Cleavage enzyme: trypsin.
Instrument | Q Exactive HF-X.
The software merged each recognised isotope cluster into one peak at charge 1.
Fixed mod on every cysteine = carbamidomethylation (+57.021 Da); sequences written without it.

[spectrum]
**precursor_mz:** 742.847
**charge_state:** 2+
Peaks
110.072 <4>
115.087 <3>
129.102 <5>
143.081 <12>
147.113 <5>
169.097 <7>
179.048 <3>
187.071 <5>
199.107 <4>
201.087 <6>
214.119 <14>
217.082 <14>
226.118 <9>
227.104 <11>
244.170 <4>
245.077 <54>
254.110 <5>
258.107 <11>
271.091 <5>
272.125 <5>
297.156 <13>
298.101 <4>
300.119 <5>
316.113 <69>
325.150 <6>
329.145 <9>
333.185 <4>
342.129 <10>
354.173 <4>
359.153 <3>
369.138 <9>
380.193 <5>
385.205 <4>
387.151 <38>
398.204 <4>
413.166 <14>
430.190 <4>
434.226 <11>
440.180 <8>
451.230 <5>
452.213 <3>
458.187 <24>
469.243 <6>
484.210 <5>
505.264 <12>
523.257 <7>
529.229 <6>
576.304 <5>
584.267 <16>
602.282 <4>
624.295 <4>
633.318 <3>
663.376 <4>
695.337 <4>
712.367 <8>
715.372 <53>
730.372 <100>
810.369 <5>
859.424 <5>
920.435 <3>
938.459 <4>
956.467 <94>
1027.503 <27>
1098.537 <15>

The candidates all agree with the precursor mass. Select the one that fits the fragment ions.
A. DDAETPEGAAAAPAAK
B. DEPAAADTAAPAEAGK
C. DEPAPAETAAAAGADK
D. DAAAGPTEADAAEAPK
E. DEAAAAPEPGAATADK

Pick E, DEAAAAPEPGAATADK. The b and y ions that match come to 1 for A, 5 for B, 4 for C, 6 for D and 15 for E.

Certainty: confident, 99%
Assignments:
m/z 115.087: int AA-CO
m/z 129.102: y1-H2O
m/z 143.081: int AA
m/z 147.113: y1
m/z 169.097: int AP
m/z 187.071: int AD
m/z 199.107: int PE-CO
m/z 201.087: int EA
m/z 214.119: int AAA
m/z 217.082: a2
m/z 226.118: int PGA
m/z 227.104: int PE
m/z 245.077: b2
m/z 272.125: int EAA
m/z 297.156: int PGAA
m/z 298.101: b3-H2O
m/z 316.113: b3
m/z 369.138: b4-H2O
m/z 387.151: b4
m/z 398.204: int PGAAT
m/z 430.190: a5
m/z 434.226: y4
m/z 440.180: b5-H2O
m/z 452.213: int PEPGA
m/z 458.187: b5
m/z 469.243: int PGAATA
m/z 505.264: y5
m/z 529.229: b6
m/z 576.304: y6
m/z 633.318: y7
m/z 712.367: y8-H2O
m/z 730.372: y8
m/z 859.424: y9
m/z 938.459: y10-H2O
m/z 956.467: y10
m/z 1027.503: y11
m/z 1098.537: y12